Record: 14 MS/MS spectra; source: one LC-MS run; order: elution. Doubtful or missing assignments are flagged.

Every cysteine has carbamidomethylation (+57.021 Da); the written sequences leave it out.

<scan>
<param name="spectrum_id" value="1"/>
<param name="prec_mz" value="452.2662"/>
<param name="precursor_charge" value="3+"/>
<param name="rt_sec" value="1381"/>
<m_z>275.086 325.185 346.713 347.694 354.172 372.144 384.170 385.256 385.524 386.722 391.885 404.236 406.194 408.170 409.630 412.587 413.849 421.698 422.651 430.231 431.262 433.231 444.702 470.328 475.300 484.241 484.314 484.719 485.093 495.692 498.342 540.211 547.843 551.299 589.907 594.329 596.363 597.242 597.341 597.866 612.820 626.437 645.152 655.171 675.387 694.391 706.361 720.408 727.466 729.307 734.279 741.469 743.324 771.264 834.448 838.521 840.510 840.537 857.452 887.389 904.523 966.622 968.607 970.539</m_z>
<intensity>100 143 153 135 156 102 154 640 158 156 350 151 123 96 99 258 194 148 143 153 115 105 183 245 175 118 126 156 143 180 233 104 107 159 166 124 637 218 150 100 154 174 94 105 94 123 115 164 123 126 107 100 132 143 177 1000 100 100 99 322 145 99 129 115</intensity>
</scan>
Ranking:
* YPQKPDKLPIR, probability 0.99
Calculated mass: 1353.7769 Da | Observed mass: 1353.777 Da
Annotated peaks: 385.256: y3 | 475.300: y8-NH3++ | 498.342: y4 | 547.843: y9++ | 596.363: y10++ | 626.437: y5 | 694.391: int PQKPDK | 741.469: y6 | 838.521: y7 | 857.452: b7 | 966.622: y8 | 970.539: b8

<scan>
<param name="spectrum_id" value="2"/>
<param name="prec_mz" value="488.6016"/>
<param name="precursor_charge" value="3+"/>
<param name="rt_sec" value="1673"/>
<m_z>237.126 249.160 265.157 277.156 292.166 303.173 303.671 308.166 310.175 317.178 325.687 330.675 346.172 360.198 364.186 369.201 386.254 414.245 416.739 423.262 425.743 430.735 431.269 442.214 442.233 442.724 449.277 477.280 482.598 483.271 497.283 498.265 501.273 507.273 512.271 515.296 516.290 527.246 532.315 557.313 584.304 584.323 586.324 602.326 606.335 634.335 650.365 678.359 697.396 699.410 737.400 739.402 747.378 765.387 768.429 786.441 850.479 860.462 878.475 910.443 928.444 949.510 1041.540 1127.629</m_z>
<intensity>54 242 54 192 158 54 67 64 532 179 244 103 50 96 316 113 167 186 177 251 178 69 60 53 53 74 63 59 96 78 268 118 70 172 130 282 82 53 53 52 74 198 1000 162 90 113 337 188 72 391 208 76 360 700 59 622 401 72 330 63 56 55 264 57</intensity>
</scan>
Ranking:
* RKETYSIYIYK, probability 0.99
Calculated mass: 1462.7820 Da | Observed mass: 1462.783 Da
Annotated peaks: 249.160: int IY-CO | 277.156: int IY | 292.166: y2-H2O | 310.175: y2 | 330.675: b5-H2O++ | 364.186: int YSI | 386.254: a3 | 414.245: b3 | 423.262: y3 | 430.735: b7-H2O++ | 482.598: parent-H2O+++ | 497.283: b4-H2O | 498.265: b4-NH3 | 512.271: b8-H2O++ | 515.296: b4 | 586.324: y4 | 650.365: a5 | 678.359: b5 | 699.410: y5 | 737.400: a6 | 747.378: b6-H2O | 765.387: b6 | 768.429: y6-H2O | 786.441: y6 | 850.479: a7 | 860.462: b7-H2O | 878.475: b7 | 949.510: y7 | 1041.540: b8

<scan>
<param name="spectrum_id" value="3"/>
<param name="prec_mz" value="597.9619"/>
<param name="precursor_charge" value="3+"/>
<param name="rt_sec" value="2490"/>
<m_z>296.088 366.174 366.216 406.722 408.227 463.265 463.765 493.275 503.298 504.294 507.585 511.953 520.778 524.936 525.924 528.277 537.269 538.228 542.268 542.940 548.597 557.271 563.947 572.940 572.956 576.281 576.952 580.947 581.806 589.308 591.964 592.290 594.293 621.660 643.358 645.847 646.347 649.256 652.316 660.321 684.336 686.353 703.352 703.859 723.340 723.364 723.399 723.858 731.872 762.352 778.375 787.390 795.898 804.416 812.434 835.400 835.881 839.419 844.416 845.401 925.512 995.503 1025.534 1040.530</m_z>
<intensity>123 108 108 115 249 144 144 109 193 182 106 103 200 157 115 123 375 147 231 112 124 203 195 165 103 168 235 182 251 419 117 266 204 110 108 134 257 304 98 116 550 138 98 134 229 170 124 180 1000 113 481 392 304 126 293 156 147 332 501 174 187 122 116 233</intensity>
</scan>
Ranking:
* NSQGDLHDIKFEFNK, probability 0.99
Calculated mass: 1790.8588 Da | Observed mass: 1790.864 Da
Annotated peaks: 406.722: y6++ | 408.227: y3 | 463.265: y7++ | 463.765: y7++ 13C | 520.778: y8++ | 537.269: y4 | 538.228: int FEFN | 589.308: y9++ | 591.964: parent-H2O+++ | 592.290: parent-NH3+++ | 645.847: y10++ | 684.336: y5 | 703.352: y11++ | 703.859: y11++ 13C | 723.364: y12-NH3++ | 731.872: y12++ | 787.390: y13-NH3++ | 795.898: y13++ | 812.434: y6 | 839.419: y14++ | 925.512: y7 | 1040.530: y8

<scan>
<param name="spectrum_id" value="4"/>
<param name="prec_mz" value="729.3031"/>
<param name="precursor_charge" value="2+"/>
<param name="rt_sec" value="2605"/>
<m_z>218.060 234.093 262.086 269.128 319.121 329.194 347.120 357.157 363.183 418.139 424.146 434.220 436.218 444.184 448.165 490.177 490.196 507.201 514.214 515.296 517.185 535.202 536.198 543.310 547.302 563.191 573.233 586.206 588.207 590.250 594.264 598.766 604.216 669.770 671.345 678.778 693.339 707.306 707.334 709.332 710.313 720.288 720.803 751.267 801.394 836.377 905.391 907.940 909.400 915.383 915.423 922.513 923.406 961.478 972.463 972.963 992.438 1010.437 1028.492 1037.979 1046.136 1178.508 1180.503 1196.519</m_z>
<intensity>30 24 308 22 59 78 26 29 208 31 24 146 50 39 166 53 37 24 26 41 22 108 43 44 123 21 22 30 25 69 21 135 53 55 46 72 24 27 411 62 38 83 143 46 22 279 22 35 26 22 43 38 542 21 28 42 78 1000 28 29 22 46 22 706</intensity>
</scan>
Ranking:
* TCWSSECLAGMR, probability 0.99
Calculated mass: 1456.5897 Da | Observed mass: 1456.592 Da
Annotated peaks: 234.093: a2 | 262.086: b2 | 319.121: int CW-CO | 347.120: int CW | 363.183: y3 | 434.220: y4 | 448.165: b3 | 490.196: int WSSE | 507.201: a4 | 517.185: b4-H2O | 535.202: b4 | 547.302: y5 | 590.250: y10-NH3++ | 598.766: y10++ | 604.216: b5-H2O | 669.770: y11-H2O++ | 678.778: y11++ | 707.334: y6 | 720.288: parent-H2O++ | 751.267: b6 | 836.377: y7 | 905.391: y8-H2O | 923.406: y8 | 992.438: y9-H2O | 1010.437: y9 | 1178.508: y10-H2O | 1196.519: y10

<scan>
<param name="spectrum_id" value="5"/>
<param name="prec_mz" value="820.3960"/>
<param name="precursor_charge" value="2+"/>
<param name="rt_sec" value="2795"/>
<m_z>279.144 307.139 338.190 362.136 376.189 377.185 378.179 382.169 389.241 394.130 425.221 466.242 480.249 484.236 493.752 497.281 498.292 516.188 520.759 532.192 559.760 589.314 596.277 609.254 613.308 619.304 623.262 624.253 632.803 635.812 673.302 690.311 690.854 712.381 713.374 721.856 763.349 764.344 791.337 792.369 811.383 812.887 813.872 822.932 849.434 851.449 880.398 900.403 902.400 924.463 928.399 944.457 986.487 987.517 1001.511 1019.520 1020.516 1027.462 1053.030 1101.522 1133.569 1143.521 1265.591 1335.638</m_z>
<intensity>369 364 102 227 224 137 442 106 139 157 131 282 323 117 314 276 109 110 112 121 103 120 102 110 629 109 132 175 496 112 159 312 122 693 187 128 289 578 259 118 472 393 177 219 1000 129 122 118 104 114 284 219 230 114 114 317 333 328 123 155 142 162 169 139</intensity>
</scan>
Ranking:
* LFDYDHHVFQYR, probability 0.90
Calculated mass: 1638.7579 Da | Observed mass: 1638.777 Da
Annotated peaks: 376.189: b3 | 425.221: y6++ | 466.242: y3 | 493.752: y7++ | 596.277: y4-NH3 | 613.308: y4 | 632.803: y9++ | 690.311: y10++ | 712.381: y5 | 791.337: b6 | 811.383: parent-H2O++ | 849.434: y6 | 900.403: a7 | 928.399: b7 | 986.487: y7 | 1027.462: b8 | 1101.522: y8

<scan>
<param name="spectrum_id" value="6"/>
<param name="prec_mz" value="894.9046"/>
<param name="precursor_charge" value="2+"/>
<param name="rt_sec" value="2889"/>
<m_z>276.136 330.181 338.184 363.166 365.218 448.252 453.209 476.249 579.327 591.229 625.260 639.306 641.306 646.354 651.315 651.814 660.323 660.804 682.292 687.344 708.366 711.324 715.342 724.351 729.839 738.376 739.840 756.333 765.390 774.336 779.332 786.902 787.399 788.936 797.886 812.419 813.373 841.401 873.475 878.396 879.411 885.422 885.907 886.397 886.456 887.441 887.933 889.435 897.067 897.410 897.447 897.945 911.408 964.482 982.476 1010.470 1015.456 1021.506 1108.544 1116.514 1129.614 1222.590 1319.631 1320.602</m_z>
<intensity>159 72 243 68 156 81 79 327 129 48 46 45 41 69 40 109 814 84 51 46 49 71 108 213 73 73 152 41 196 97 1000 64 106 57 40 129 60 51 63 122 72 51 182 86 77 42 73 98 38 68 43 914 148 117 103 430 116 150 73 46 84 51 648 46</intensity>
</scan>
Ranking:
* YFGTGFTHVPGGDDYR, probability 0.99
Calculated mass: 1787.7903 Da | Observed mass: 1787.795 Da
Annotated peaks: 338.184: y2 | 363.166: int FGTG | 453.209: y3 | 625.260: y5 | 660.804: y12++ | 682.292: y6 | 711.324: y13++ | 739.840: y14++ | 756.333: b7-H2O | 774.336: b7 | 779.332: y7 | 813.373: y15++ | 878.396: y8 | 885.907: parent-H2O++ | 886.397: parent-NH3++ | 911.408: b8 | 982.476: a9 | 1010.470: b9 | 1015.456: y9 | 1116.514: y10 | 1320.602: y12

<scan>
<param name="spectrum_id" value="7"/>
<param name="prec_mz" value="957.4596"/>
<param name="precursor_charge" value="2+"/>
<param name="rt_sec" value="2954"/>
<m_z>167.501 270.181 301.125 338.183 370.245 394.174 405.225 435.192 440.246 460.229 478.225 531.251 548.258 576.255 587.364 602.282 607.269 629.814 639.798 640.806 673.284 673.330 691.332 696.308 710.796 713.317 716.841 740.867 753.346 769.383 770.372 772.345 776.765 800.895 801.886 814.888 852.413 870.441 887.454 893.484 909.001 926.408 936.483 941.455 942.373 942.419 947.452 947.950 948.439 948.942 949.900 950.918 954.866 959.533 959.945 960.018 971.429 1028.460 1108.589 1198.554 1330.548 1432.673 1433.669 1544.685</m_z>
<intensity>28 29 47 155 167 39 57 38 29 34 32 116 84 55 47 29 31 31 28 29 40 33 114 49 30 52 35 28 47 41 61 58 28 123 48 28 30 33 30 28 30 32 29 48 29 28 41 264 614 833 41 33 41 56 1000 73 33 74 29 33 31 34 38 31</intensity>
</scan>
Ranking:
* QGQPAPGHIGAGFWGDYR, probability 0.90
Calculated mass: 1912.8969 Da | Observed mass: 1912.905 Da
Annotated peaks: 338.183: y2 | 394.174: b4-NH3 | 405.225: int PGHI | 435.192: y3-H2O | 460.229: int PAPGH | 639.798: y11++ | 696.308: y5 | 716.841: y13++ | 800.895: y15++ | 948.439: parent-H2O++ | 948.942: parent-NH3++ | 971.429: y8 | 1028.460: y9 | 1432.673: y13 | 1433.669: y13 13C

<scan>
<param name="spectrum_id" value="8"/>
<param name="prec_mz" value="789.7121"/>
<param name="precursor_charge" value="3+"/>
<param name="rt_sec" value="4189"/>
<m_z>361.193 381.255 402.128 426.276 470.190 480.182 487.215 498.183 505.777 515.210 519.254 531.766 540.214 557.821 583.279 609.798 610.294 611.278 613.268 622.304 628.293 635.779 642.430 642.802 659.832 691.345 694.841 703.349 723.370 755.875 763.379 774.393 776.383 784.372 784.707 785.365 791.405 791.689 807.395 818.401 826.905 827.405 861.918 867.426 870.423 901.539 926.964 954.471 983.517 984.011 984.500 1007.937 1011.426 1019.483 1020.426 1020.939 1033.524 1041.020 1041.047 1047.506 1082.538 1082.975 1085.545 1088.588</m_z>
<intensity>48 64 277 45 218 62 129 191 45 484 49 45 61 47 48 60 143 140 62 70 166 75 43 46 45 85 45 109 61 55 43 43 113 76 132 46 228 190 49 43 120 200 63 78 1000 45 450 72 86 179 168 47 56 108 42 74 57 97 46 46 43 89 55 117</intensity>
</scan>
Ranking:
* DGNDLLSTFSVHQSYLANTER, probability 0.90
Calculated mass: 2366.1139 Da | Observed mass: 2366.114 Da
Annotated peaks: 402.128: b4 | 487.215: a5 | 498.183: b5-NH3 | 515.210: b5 | 519.254: y4 | 609.798: y10++ | 628.293: b6 | 776.383: y13++ | 818.401: y14-NH3++ | 826.905: y14++ | 827.405: y14++ 13C | 861.918: y15-NH3++ | 870.423: y15++ | 926.964: y16++ | 983.517: y17++ | 984.011: y17++ 13C | 1041.020: y18++

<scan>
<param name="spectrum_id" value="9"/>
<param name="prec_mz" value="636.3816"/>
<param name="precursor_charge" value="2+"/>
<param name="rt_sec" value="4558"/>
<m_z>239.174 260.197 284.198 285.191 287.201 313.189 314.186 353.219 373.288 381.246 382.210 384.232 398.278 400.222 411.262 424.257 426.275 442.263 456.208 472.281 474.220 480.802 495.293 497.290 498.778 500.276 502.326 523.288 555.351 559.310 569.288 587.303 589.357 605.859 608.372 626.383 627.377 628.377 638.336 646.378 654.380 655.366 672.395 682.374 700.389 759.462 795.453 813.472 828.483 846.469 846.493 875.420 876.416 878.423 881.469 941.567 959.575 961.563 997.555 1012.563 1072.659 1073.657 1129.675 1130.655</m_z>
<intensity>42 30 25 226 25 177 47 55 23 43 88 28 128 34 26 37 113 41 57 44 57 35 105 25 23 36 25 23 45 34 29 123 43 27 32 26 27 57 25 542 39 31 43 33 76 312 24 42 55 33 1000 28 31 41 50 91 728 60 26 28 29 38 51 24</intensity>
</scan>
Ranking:
* AAGILSLGSEILK, probability 0.99
Calculated mass: 1270.7497 Da | Observed mass: 1270.749 Da
Annotated peaks: 260.197: y2 | 284.198: int GIL | 285.191: a4 | 313.189: b4 | 373.288: y3 | 398.278: a5 | 426.275: b5 | 495.293: b6-H2O | 502.326: y4 | 589.357: y5 | 608.372: b7-H2O | 626.383: b7 | 627.377: parent-H2O++ | 628.377: y6-H2O | 646.378: y6 | 759.462: y7 | 828.483: y8-H2O | 846.493: y8 | 881.469: b10-H2O | 941.567: y9-H2O | 959.575: y9 | 1012.563: b11 | 1072.659: y10 | 1073.657: y10 13C | 1129.675: y11

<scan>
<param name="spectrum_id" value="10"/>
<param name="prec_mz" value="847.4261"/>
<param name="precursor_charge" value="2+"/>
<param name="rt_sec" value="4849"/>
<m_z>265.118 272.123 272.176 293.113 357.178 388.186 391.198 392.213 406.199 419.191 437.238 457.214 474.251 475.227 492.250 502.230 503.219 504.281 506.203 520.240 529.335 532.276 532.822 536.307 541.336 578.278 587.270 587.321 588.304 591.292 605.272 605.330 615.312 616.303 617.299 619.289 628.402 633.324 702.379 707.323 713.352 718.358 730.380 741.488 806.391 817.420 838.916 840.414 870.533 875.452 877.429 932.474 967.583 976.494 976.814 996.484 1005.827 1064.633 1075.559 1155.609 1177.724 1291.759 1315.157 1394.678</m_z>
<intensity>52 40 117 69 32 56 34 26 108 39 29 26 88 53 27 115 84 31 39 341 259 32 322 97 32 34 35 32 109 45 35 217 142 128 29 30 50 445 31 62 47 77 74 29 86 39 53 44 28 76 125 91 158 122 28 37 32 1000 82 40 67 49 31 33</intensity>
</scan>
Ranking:
* WVDGFIVAVEADSSAK, probability 0.90
Calculated mass: 1692.8359 Da | Observed mass: 1692.838 Da
Annotated peaks: 392.213: y4 | 578.278: y6 | 587.270: b5-H2O | 605.272: b5 | 707.323: y7 | 718.358: b6 | 806.391: y8 | 817.420: b7 | 838.916: parent-NH3++ | 877.429: y9 | 976.494: y10

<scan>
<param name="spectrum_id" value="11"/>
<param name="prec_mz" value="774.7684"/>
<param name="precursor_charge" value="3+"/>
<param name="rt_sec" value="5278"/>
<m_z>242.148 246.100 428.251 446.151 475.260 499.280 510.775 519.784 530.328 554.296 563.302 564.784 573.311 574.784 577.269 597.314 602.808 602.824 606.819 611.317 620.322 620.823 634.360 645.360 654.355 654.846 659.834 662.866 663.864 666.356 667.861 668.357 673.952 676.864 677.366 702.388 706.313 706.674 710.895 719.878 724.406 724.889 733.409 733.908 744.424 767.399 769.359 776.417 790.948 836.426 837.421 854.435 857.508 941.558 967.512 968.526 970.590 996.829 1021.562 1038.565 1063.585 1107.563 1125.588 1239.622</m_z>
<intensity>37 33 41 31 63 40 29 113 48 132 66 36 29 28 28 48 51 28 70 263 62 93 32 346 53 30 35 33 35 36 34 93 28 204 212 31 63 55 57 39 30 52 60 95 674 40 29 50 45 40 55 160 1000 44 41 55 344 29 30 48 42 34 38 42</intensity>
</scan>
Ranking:
* QLIHSSTSIATNLIVVDEILR, probability 0.70
* QLIHSSTSIATNLVIVDEILR, probability 0.15
Observed mass: 2321.283 Da
Annotated peaks, assuming the first: 242.148: b2 | 475.260: b4-NH3 | 510.775: b10-H2O++ | 519.784: b10++ | 530.328: y4 | 634.360: y11-NH3++ | 645.360: y5 | 666.356: b6 | 744.424: y6 | 767.399: b7 | 836.426: b8-H2O | 837.421: b8-NH3 | 854.435: b8 | 967.512: b9 | 1038.565: b10

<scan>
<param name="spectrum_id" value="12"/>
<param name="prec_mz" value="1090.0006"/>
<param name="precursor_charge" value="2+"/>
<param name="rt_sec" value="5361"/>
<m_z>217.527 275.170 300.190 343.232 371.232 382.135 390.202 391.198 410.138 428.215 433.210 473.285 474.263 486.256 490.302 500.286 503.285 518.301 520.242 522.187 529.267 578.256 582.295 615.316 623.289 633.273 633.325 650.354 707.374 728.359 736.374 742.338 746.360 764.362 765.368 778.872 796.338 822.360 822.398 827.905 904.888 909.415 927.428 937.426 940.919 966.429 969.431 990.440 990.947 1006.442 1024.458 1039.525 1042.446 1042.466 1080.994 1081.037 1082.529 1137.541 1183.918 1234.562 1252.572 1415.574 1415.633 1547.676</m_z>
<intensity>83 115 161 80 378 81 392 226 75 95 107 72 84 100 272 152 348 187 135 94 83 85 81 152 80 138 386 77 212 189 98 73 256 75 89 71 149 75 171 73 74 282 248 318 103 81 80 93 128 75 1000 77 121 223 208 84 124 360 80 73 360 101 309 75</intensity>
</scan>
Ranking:
* LSVAFDMYDISDDGFIDQK, probability 0.98
Calculated mass: 2177.9827 Da | Observed mass: 2177.987 Da
Annotated peaks: 275.170: y2 | 300.190: b3 | 343.232: a4 | 371.232: b4 | 390.202: y3 | 410.138: int DMY | 433.210: int VAFD | 486.256: y4-NH3 | 490.302: a5 | 500.286: b5-H2O | 503.285: y4 | 518.301: b5 | 615.316: b6-H2O | 633.325: b6 | 650.354: y5 | 707.374: y6 | 736.374: a7 | 746.360: b7-H2O | 764.362: b7 | 822.360: y14-H2O++ | 822.398: y7 | 904.888: y15++ | 909.415: b8-H2O | 927.428: b8 | 937.426: y8 | 1006.442: y9-H2O | 1024.458: y9 | 1042.446: b9 | 1080.994: parent-H2O++ | 1137.541: y10 | 1234.562: y11-H2O | 1252.572: y11 | 1415.633: y12

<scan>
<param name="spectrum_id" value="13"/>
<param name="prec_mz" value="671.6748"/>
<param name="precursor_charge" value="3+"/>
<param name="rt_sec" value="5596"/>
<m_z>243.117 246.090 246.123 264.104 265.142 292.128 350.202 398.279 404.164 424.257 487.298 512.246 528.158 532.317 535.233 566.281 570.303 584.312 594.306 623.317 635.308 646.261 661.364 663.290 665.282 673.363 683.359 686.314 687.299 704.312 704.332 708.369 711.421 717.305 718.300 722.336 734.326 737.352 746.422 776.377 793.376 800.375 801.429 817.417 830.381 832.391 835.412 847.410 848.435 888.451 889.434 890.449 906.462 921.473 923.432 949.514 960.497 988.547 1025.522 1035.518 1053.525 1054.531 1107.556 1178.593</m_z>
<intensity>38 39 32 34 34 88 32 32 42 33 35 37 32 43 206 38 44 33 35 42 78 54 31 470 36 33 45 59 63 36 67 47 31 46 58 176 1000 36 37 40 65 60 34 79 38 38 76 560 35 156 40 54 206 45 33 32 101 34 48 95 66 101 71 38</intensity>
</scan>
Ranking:
* QYITESLAFLLAQNMDR, probability 0.99
Calculated mass: 2012.0037 Da | Protein: Very long-chain specific acyl-CoA dehydrogenase, mitochondrial (EDS130_LOCUS10205, A0A814AAQ1) | Observed mass: 2012.003 Da
Annotated peaks: 246.090: int NM | 292.128: b2 | 404.164: y3-NH3 | 535.233: y4 | 635.308: b5 | 646.261: y5-NH3 | 663.290: y5 | 704.332: b6-H2O | 717.305: y6-NH3 | 722.336: b6 | 734.326: y6 | 817.417: b7-H2O | 830.381: y7-NH3 | 835.412: b7 | 847.410: y7 | 888.451: b8-H2O | 889.434: b8-NH3 | 906.462: b8 | 960.497: y8 | 1035.518: b9-H2O | 1053.525: b9 | 1107.556: y9 | 1178.593: y10

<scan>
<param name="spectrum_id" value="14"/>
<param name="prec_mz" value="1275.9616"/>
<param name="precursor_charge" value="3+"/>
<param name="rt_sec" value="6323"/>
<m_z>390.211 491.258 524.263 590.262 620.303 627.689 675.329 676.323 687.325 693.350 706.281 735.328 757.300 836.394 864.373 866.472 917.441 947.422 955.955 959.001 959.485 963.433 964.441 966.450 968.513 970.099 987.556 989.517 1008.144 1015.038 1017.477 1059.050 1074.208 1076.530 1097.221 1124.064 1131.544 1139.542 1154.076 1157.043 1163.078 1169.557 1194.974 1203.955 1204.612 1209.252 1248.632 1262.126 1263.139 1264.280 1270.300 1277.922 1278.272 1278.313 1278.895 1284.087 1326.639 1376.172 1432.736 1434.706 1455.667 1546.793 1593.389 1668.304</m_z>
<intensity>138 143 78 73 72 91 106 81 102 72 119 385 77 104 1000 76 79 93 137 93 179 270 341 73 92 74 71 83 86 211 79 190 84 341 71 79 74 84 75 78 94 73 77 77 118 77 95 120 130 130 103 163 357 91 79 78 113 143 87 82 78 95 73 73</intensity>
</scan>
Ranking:
* WIHCFEDVTAIIFIVALSEYDQVLVEDETTNR, probability 0.90
Calculated mass: 3824.8607 Da | Observed mass: 3824.863 Da
Annotated peaks: 390.211: y3 | 491.258: y4 | 620.303: y5 | 735.328: y6 | 864.373: y7 | 955.955: y16++ | 963.433: y8 | 1015.038: b17++ | 1076.530: y9 | 1204.612: b20++ | 1262.126: b21++ | 1270.300: parent-NH3+++ | 1668.304: b28++

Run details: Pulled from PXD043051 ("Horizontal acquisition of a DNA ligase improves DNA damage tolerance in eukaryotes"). The sample comes from Adineta vaga. Bdelloid rotifer Adineta vaga was exposed to X-ray radiation and its soluble proteome was compared with non-irradiated animals at several times after irradiation. The aim was to find proteins induced by ionizing radiation, such as a horizontally acquired DNA ligase. The sample: material: whole animal soluble protein extract. The proteins underwent trypsin digestion. The experiment used timsTOF Pro as its mass spectrometer.